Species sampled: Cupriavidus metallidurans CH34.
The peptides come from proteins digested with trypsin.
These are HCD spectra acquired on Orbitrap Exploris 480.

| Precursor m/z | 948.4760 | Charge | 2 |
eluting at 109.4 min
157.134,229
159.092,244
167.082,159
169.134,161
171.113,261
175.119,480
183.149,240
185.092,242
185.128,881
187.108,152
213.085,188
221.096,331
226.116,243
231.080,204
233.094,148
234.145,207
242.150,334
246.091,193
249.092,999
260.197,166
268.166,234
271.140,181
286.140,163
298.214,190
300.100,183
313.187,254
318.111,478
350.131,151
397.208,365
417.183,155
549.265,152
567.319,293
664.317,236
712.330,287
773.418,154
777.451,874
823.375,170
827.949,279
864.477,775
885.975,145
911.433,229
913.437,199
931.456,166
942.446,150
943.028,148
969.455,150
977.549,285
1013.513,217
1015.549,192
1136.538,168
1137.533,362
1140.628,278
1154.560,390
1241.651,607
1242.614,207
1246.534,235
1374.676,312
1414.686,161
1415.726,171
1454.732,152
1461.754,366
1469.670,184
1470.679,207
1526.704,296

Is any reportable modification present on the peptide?
Yes; oxidation on M1.

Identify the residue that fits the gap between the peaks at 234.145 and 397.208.
Gap: 163.063 | Match: tyrosine (Y) | Residue mass: 163.063

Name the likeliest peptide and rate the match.
M[Oxidation]TSVGYTYISPLGIYSK
Confidence: confident

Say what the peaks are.
y(2)	234.145
y(3)	397.208
y(5)	567.319
y(7)	777.451
y(8)	864.477
y(9)	977.549
y(10)	1140.628
y(13)	1461.754
b(2)	249.092
b(2)-CH4SO	185.092
b(2)-H2O	231.080
b(3)-H2O	318.111
b(4)-H2O	417.183
a(2)	221.096
PLG internal	268.166

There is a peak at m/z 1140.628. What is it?
Peak at m/z 1140.628, assigned y(10): the last 10 residues (YISPLGIYSK), charge 1+.